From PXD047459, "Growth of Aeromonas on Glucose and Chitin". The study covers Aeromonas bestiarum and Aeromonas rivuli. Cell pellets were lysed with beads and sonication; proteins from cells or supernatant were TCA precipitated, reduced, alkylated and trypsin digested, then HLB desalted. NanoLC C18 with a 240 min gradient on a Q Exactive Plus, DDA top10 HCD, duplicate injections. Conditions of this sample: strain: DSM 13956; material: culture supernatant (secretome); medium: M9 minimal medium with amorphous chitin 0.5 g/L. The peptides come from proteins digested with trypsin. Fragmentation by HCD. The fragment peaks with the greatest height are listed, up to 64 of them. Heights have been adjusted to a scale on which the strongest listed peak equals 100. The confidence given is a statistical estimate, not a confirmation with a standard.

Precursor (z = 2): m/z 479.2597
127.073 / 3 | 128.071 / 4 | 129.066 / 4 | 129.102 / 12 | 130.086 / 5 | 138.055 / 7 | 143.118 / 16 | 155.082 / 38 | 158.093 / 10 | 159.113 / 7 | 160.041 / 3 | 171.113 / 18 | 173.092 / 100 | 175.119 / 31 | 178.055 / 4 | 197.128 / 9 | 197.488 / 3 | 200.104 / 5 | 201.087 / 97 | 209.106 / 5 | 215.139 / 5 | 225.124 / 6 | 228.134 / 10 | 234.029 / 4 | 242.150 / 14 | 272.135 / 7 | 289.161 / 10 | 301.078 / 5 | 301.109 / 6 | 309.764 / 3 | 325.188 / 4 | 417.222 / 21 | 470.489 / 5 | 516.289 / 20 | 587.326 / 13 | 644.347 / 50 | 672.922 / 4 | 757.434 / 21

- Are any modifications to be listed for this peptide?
  No reportable modification.

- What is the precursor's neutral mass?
  956.505 Da, calculated as (m/z − 1.00728) × 2.

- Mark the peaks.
  y1 175.119, y2 289.161, y3 417.222, y4 516.289, y5 587.326, y6 644.347, y7 757.434, b2 201.087, y1-NH3 158.093, y2-NH3 272.135, a2 173.092, internal GA 129.066, internal LG-CO 143.118, internal LG 171.113, internal VQ 228.134, internal LGA 242.150

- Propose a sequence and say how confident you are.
  AELGAVQNR [near certain]